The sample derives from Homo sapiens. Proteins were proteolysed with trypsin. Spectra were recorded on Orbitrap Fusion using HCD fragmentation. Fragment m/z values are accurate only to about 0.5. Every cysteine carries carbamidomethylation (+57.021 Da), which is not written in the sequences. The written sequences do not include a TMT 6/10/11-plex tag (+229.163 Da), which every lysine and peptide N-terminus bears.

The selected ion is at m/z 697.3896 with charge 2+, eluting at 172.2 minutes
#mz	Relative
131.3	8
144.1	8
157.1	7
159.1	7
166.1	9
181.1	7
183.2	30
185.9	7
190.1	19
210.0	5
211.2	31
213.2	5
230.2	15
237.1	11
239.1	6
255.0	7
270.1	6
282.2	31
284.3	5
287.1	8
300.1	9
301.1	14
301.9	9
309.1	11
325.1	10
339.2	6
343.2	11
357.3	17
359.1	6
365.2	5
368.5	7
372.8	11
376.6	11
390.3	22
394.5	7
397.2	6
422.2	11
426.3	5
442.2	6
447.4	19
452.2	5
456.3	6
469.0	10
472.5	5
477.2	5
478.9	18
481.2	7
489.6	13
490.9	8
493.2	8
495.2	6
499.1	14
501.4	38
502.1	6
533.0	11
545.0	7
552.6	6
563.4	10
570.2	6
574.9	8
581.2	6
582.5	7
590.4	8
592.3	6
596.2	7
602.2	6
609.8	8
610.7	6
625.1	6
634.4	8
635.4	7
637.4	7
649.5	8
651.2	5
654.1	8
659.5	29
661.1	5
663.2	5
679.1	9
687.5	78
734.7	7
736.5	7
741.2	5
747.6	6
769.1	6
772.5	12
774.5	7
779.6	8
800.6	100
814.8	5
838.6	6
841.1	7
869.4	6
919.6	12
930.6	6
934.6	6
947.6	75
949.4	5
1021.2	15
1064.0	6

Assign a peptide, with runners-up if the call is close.
AAEWLFPLAF (very strong, 99%)

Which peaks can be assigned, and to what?
800.6 -> b5+; 687.5 -> b4+; 947.6 -> b6+; 501.4 -> b3+; 659.5 -> a4+; 447.4 -> y4+; 919.6 -> a6+; 772.5 -> a5+; 237.1 -> y2+; 166.1 -> y1+; 159.1 -> immonium W